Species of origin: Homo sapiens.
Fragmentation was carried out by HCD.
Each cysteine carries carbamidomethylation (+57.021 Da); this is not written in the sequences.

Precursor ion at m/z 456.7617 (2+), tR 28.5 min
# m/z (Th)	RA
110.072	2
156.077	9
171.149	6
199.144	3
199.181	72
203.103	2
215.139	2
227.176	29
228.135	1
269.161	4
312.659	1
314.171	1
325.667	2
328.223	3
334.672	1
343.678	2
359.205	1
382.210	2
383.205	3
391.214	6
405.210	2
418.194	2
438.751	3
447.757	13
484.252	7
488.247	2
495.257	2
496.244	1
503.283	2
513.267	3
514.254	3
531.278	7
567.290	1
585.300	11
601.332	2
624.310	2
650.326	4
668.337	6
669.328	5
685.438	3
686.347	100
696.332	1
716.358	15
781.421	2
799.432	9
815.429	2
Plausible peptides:
* IITTTNLH | 0.99
Modified residues: none | Error: +1.3 ppm | Intensity explained: 80% | Protein: Ankyrin repeat and MYND domain-containing protein 2 (ANKMY2, Q8IV38) | Organism: Homo sapiens | Precursor neutral mass: 911.509 Da
Fragment assignments:
H immonium 110.072
y1 156.077
a2 199.181
int(TT) 203.103
int(IT) 215.139
b2 227.176
int(NL) 228.135
y2 269.161
b3 328.223
y6-H2O 2+ 334.672
y6 2+ 343.678
y3 383.205
y7-H2O 2+ 391.214
int(TTTN) 418.194
parent-H2O 2+ 447.757
y4 484.252
y5-H2O 567.290
y5 585.300
y6-H2O 668.337
y6 686.347
y7-H2O 781.421
y7 799.432